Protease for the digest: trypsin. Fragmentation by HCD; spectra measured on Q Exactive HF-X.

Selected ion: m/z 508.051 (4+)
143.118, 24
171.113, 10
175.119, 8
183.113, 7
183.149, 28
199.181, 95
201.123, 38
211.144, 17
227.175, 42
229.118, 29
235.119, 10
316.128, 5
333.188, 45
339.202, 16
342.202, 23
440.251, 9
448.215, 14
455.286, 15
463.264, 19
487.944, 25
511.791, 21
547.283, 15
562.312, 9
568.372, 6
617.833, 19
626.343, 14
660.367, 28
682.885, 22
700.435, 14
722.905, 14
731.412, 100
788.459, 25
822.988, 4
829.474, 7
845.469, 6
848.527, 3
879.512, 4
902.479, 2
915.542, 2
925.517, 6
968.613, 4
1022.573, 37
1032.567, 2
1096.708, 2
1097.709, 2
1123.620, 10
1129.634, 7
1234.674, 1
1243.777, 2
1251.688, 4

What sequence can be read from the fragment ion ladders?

The 4+ precursor ion, m/z 508.051, has neutral mass 2028.175 Da.

Start at 19.018 (water plus a proton) and follow the y series from the C-terminus:
y1 175.119: +156.101 = R
y3 333.188: +158.069 = a mass that would fit A + S, or G + T
y4 448.215: +115.027 = D
y5 547.283: +99.068 = V
y6 660.367: +113.084 = L/I
y7 788.459: +128.092 = K
y8 925.517: +137.058 = H
y9 1022.573: +97.056 = P
y10 1123.620: +101.047 = T
y11 1251.688: +128.068 = Q
Difference between MH+ and the last y ion: 777.49 = an unresolved gap

The b ladder begins at 1.007 (a proton) and is read from the N-terminus:
b2 227.175: +226.168 = possibly L/I + L/I
b4 455.286: +228.111 = a mass that would fit D + L/I, or E + V, or M + P
b5 568.372: +113.086 = L/I

The complement of y 1251.688 lies 210.13 from b 568.372: a mass that would fit L/I + P

Partial sequence: <gap 226.168><gap 228.111>L<gap 210.13>QTPHKLVD<gap 158.069>R. I and L are not distinguished.

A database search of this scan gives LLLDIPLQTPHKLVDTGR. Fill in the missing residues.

LL accounts for the 226.168 gap (calc. 226.168).
LD accounts for the 228.111 gap (calc. 228.111).
PL accounts for the 210.13 gap (calc. 210.137).
TG accounts for the 158.069 gap (calc. 158.069).
Calculated mass 2028.173 Da; observed 2028.175 Da.

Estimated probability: 99%
Fragment ions: 731.412 is y13++; 199.181 is a2; 333.188 is y3; 227.175 is b2; 201.123 is int LD-CO; 1022.573 is y9; 229.118 is int LD; 183.149 is int IP-CO; 660.367 is y6; 788.459 is y7; 487.944 is y13+++; 342.202 is int LLD; 682.885 is y12++; 511.791 is y9++; 463.264 is y8++; 617.833 is y11-NH3++; 211.144 is int IP; 339.202 is int PLQ; 547.283 is y5; 455.286 is b4; 722.905 is y13-NH3++; 448.215 is y4; 626.343 is y11++; 1123.620 is y10; 235.119 is int PH; 440.251 is int PLQT; 562.312 is y10++; 175.119 is y1; 845.469 is y15++; 925.517 is y8; 568.372 is b5; 1251.688 is y11